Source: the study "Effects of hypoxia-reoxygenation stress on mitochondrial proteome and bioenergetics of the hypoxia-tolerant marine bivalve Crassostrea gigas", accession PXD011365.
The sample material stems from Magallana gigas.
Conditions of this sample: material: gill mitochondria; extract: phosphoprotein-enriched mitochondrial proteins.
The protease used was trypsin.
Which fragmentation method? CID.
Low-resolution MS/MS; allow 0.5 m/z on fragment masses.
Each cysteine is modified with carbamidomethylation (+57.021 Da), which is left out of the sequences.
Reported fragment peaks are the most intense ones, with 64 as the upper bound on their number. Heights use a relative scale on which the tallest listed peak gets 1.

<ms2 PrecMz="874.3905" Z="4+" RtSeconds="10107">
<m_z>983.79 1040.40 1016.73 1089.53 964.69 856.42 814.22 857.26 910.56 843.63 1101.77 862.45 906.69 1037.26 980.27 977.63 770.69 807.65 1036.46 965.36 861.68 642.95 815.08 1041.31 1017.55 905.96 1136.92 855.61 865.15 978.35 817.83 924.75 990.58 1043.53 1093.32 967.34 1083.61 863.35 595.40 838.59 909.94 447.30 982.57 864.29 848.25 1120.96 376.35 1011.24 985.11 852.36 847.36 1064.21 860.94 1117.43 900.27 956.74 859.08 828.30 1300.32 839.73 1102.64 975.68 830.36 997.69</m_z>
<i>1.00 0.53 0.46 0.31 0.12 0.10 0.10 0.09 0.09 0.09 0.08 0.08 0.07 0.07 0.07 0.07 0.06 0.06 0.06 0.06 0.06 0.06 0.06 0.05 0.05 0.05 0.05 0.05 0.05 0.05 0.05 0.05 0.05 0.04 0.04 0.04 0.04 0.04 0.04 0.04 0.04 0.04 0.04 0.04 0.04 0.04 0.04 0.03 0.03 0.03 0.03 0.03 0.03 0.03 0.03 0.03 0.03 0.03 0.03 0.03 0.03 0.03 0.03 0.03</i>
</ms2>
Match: NNFAVGYEASDFTIHTNVNDGAEYCGSIYHK selected as M+1, fair, 75% / none of these, speculative, 25%
Explained peaks: 843.63 y22^3+ | 1300.32 y23^2+ | 910.56 y24^3+ | 964.69 y25^3+ | 983.79 y26^3+ | 1016.73 y27^3+ | 1040.40 y28^3+ | 1089.53 y29^3+ | 1036.46 b10-17